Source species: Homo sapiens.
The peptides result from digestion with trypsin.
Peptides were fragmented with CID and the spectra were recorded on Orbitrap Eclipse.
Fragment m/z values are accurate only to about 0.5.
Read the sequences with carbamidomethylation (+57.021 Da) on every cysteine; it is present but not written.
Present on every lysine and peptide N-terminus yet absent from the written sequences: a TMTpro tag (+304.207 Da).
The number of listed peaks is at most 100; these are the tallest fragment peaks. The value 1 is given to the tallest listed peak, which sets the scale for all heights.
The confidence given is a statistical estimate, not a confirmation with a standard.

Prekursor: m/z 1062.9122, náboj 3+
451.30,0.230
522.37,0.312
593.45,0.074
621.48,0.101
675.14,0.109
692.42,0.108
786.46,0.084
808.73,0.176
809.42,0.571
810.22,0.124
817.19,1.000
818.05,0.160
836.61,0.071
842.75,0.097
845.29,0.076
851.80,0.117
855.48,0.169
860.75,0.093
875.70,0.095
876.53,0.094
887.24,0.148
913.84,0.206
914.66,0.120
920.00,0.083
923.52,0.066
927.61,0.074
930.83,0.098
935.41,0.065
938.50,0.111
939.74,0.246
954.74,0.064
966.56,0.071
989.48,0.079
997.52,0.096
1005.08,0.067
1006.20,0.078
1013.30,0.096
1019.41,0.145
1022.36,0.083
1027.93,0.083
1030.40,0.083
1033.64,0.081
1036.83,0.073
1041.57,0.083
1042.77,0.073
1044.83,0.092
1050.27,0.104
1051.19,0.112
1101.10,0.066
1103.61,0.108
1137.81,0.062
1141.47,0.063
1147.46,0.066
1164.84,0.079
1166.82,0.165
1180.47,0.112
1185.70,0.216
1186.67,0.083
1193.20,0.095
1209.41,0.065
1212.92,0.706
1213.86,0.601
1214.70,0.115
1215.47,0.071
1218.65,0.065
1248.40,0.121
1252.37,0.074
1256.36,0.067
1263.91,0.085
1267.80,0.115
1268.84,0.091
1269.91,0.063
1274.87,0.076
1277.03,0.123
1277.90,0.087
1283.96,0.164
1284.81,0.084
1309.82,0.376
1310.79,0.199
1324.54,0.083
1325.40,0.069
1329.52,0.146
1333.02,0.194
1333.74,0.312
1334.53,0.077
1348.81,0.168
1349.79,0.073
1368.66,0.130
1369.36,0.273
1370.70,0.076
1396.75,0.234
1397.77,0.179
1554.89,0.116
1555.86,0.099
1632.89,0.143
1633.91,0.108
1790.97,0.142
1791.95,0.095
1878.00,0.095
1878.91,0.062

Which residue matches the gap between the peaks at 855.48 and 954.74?
The difference is 99.26, which corresponds to valine (V), residue mass 99.07.

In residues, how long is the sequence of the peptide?
23 amino acid residues.

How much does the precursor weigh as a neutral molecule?
3185.715 Da [(m/z − 1.00728) × 3].

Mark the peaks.
b11++ 817.19
y8 1212.92
y8 iso1 1213.86
y9 1309.82
y2 522.37
b14++ 939.74
y10 1396.75
y1 451.30
b7 1185.70
y9 iso1 1310.79
y10 iso1 1397.77
y5 855.48
b8 1348.81
b18++ 1166.82
b20++ 1283.96
b13-H2O++ 887.24
b11 1632.89
b13 1790.97
b22++ 1368.66
b19++ 1248.40
y12 1554.89
b11 iso1 1633.91
y4 692.42
y3 621.48
y12 iso1 1555.86
b14 1878.00
b13 iso1 1791.95
b12++ 860.75
y15++ 920.00
b7 iso1 1186.67
b20-H2O++ 1274.87
b7++ 593.45
b8 iso1 1349.79
y6 954.74
b14 iso1 1878.91

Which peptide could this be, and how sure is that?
{"TIYYNLLYGNISASPEEVYAVAK": "99%"}

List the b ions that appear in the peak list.
b7, b8, b11, b12, b13, b14, b18, b19, b20 and b22.

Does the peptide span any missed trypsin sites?
It has none.

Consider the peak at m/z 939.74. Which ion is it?
At m/z 939.74: b14++, corresponding to the first 14 residues (TIYYNLLYGNISAS), charge 2+.

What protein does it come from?
Iron-sulfur clusters transporter ABCB7, mitochondrial (ABCB7, O75027), residues 561 to 583.